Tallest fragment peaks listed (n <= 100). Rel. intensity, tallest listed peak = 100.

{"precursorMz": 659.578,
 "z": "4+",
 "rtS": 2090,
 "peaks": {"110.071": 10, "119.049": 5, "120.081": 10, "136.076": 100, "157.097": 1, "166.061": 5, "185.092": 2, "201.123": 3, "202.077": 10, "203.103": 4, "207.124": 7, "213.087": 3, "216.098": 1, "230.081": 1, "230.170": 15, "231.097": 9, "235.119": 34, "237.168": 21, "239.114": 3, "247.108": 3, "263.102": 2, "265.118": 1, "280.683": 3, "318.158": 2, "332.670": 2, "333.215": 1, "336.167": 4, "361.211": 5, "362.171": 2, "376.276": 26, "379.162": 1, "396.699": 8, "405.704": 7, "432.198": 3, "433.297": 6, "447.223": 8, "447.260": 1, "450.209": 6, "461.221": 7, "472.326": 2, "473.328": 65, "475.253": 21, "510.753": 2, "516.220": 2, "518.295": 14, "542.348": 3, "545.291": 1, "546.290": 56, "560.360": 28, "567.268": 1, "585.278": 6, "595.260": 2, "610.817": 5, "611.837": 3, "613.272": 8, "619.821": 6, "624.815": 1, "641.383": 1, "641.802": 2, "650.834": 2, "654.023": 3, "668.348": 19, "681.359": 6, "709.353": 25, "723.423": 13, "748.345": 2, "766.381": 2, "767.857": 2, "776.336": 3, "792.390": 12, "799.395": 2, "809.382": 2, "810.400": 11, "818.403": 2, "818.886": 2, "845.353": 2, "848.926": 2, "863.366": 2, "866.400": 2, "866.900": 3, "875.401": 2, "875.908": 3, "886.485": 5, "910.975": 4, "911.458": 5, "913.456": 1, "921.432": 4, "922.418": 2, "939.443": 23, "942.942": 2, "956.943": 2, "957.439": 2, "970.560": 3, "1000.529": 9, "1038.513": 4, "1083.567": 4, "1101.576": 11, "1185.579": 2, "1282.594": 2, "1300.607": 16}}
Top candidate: [+229.1629]-MNAYTEVFDPHTNYYSPK[+229.1629] (99%)
Modifications: a TMT 6/10/11-plex tag on the N-terminus and a TMT 6/10/11-plex tag on K18; Molecular formula: C115[13C]8H177N25[15N]2O35S; Calculated monoisotopic mass: 2634.2830 Da; Intensity explained: 85%; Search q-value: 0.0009; Neutral mass: 2634.283 Da; Peptide ends: one end was not made by the enzyme; Order not shown by the fragments: none
Fragment ions: 136.076 imm(Y), 473.328 y2, 546.290 b3, 235.119 internal PH, 560.360 y3, 376.276 y1, 709.353 b4, 939.443 b6, 475.253 b2, 237.168 y2++, 668.348 y9++, 1300.607 b9, 230.170 tag ion, 518.295 a3, 723.423 y4, 792.390 b5-H2O, 810.400 b5, 1101.576 y7, 110.071 imm(H), 120.081 imm(F), 1000.529 y6, 231.097 internal TE, 613.272 internal PHTNY, 207.124 internal PH-CO, 681.359 a4, 619.821 y8++, 450.209 internal PHTN, 886.485 y5, 610.817 y8-H2O++, 361.211 b1, 1038.513 b7, 1083.567 y7-H2O, 203.103 internal TE-CO, 921.432 b6-H2O, 336.167 internal PHT, 247.108 internal YT-H2O, 866.900 b13-NH3++, 280.683 y3++, 542.348 y3-H2O, 875.908 b13++ iso1, 776.336 internal PHTNYY, 213.087 internal DP, 239.114 internal HT, 185.092 internal SP, 922.418 b6-NH3, 866.400 b13-H2O++, 957.439 b14++ iso1, 1282.594 b9-H2O, 263.102 internal FD, 1185.579 b8, 809.382 b12-H2O++, 318.158 internal PHT-H2O, 875.401 b13++, 767.857 b11++, 362.171 internal VFD, 848.926 y12++, 799.395 y11++, 516.220 internal HTNY, 956.943 b14++, 913.456 y13++, 216.098 internal TN, 447.260 a2, 265.118 internal YT, 333.215 a1, 379.162 internal TNY, 157.097 internal SP-CO

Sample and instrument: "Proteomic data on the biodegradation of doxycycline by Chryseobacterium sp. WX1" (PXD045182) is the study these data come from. Sampled organism(s): Chryseobacterium sp. P567. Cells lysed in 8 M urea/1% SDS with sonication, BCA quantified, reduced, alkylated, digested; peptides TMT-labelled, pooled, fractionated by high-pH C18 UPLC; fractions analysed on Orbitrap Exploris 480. Sample conditions: strain: WX1; material: cells; time: 24 h; medium: doxycycline degradation medium. Enzyme: trypsin. The peptide ions were fragmented by HCD; the mass spectrometer was Orbitrap Exploris 480.